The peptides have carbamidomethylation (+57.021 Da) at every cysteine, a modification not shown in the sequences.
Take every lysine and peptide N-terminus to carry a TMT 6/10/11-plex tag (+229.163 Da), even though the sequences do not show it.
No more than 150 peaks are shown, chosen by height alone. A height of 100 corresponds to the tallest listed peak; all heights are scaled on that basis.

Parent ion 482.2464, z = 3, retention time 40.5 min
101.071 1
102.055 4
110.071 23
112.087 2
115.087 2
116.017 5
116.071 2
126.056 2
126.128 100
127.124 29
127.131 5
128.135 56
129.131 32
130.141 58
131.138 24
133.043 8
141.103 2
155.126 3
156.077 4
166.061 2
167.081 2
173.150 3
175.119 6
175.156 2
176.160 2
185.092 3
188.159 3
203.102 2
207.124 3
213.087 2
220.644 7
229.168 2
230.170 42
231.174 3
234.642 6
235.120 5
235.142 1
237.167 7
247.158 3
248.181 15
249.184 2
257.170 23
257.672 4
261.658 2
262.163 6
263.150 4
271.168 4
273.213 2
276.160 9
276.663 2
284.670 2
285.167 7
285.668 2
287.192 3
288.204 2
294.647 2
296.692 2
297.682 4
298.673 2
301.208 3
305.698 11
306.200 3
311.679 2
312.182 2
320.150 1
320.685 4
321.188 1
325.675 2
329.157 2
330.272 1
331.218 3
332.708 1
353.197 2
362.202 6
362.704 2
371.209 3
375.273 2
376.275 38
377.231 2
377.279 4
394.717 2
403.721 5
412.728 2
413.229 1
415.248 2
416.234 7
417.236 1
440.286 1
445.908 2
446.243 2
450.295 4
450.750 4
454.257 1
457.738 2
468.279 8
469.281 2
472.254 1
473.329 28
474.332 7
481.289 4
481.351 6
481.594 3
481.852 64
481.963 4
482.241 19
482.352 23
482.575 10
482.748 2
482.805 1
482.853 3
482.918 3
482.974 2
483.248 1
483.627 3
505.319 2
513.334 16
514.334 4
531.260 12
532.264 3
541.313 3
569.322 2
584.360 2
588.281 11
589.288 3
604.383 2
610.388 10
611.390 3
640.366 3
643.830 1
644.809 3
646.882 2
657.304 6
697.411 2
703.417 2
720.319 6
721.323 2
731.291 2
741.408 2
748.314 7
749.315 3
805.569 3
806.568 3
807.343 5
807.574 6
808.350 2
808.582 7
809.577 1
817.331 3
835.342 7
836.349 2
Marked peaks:
- 376.275: y1 +K
- 513.334: y2 +H
- 257.170: y2^2
- 610.388: y3 +P
- 305.698: y3^2
- 697.411: y4 +S
- 457.738: y6^2 +GC
- 301.208: b1 +A
- 416.234: b2 +D
- 531.260: b3 +D
- 588.281: b4 +G
- 748.314: b5 +C
- 835.342: b6 +S
- 817.331: b6-18
- 273.213: a1
- 720.319: a5
- 110.071: imm H
- 133.043: imm C(cam)
- 230.170: whole tag
- 126.128: tag reporter
- 127.124: tag reporter
- 127.131: tag reporter
- 128.135: tag reporter
- 129.131: tag reporter
- 130.141: tag reporter
- 131.138: tag reporter
- 231.174: whole tag+i
- 257.672: y2^2+i
- 306.200: y3^2+i
- 377.279: y1+i
- 417.236: b2+i
- 514.334: y2+i
- 532.264: b3+i
- 589.288: b4+i
- 611.390: y3+i
- 721.323: a5+i
- 749.315: b5+i
- 836.349: b6+i
Candidates:
1. ADDGCSPHK 99%
Mods: only the fixed ones
Error: -0.6 ppm
Explained intensity: 55%
Bonds covered: 8 of 8
Protein: Ly6/PLAUR domain-containing protein 3 (LYPD3, F6T8J7)
Residues: 43-51
Organism: Equus caballus
Order not shown by the fragments: none

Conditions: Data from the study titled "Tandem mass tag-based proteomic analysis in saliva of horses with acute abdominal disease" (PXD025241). Taxonomy: Equus caballus. Digestion: trypsin. The instrument in this experiment was Q Exactive Plus.